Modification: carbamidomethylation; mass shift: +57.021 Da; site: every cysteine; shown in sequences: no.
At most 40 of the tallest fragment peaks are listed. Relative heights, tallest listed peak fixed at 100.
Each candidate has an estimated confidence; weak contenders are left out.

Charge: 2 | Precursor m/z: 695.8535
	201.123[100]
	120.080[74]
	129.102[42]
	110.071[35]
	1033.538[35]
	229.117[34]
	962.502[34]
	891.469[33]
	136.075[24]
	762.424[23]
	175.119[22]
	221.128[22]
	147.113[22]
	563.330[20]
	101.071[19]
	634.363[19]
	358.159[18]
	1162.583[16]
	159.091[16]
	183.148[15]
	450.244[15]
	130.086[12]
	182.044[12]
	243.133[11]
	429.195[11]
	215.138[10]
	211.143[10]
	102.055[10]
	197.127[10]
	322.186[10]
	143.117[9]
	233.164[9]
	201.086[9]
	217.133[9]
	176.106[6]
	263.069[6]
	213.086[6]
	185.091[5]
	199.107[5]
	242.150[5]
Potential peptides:
#1 DIEAAEQALQFR [confident, 99%]
Modifications: none
Elemental formula: C60H95N17O21
Calculated monoisotopic mass: 1389.6888 Da
Intensity explained: 66%
From protein: LCT (MEDL_24479, A0A8S3RVX4)
Location: 754-765
Species: Mytilus edulis
Observed mass: 1389.692 Da
Order not fixed by the main ion series: D1-I2
What each peak is: 101.07: imm Q, 102.06: imm E, 120.08: imm F, 175.12: y1, 201.09: internal EA, 201.12: a2, 215.14: internal IE-28, 229.12: b2, 242.15: internal LQ, 243.13: internal IE, 322.19: y2, 358.16: b3, 429.20: b4, 450.24: y3, 563.33: y4, 634.36: y5, 762.42: y6, 891.47: y7, 962.50: y8, 1033.54: y9, 1162.58: y10

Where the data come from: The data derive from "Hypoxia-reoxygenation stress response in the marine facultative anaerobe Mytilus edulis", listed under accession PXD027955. The specimen is from Mytilus edulis. Conditions of this sample: material: digestive gland mitochondria; extract: phosphoprotein enrichment; treatment: normoxic control. The sample was digested using trypsin. Acquisition instrument: Q Exactive.